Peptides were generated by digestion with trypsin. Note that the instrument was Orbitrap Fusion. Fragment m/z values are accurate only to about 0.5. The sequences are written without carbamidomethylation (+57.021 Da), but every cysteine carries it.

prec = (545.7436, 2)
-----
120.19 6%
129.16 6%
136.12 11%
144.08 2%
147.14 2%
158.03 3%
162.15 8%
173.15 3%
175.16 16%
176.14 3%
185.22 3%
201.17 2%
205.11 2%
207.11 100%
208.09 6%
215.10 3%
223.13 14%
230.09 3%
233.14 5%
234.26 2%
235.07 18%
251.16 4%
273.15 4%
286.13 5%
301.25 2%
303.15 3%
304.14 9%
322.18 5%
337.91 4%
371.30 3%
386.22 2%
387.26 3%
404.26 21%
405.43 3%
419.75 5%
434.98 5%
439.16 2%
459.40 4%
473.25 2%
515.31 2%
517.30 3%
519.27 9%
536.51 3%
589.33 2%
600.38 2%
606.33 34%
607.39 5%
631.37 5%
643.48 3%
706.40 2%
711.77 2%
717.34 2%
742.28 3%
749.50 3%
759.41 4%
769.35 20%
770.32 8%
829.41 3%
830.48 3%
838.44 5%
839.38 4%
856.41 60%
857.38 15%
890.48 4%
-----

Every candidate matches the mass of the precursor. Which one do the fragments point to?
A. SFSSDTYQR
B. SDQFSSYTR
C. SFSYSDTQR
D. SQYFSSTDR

The answer is C. The b and y ion matches total 6 for A, 2 for B, 10 for C and 1 for D.

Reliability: almost certain, 99%
Annotated peaks:
- imm F, 120.19
- imm Y, 136.12
- y1, 175.16
- a2, 207.11
- b2, 235.07
- y2, 303.15
- b3-H2O, 304.14
- b3, 322.18
- y3-H2O, 386.22
- y3-NH3, 387.26
- y3, 404.26
- y3 isotope, 405.43
- y4, 519.27
- y5-NH3, 589.33
- y5, 606.33
- y5 isotope, 607.39
- y6, 769.35
- y7-H2O, 838.44
- y7, 856.41
- y7 isotope, 857.38